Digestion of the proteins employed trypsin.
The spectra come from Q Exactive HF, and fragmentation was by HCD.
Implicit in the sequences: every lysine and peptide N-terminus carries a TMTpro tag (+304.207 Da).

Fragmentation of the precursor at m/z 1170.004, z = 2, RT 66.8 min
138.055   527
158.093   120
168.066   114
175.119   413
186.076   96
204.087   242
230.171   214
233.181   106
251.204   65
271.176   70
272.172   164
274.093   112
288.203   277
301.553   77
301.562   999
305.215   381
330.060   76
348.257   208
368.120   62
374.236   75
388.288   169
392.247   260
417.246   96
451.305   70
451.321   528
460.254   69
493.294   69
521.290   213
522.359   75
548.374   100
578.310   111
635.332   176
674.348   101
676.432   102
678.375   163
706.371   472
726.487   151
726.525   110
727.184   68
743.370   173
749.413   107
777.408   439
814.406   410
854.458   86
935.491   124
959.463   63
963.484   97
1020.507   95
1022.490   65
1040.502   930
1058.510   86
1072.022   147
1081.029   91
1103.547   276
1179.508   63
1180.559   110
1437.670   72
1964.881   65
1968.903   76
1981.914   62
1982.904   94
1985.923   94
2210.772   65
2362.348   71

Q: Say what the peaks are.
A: y1 = 175.12; y2 = 288.20; y3 = 417.25; y5 = 674.35; b1 = 392.25; b2 = 521.29; b3 = 578.31; b4 = 635.33; b5 = 706.37; b6 = 777.41; b7 = 963.48; b8 = 1020.51; y1-NH3 = 158.09; y2-NH3 = 271.18; y6-H3PO4 = 743.37; y7-H3PO4 = 814.41; y9-H3PO4 = 1040.50; b9-H3PO4 = 1103.55; a2 = 493.29; a5 = 678.38; a6 = 749.41; a7 = 935.49; tag ion = 305.22

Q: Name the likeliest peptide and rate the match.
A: SEGGAAWGT[Phospho]PEAS[Phospho]QEELR
Match confidence: firm
Could also be: -

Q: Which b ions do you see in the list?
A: b1, b2, b3, b4, b5, b6, b7 and b8.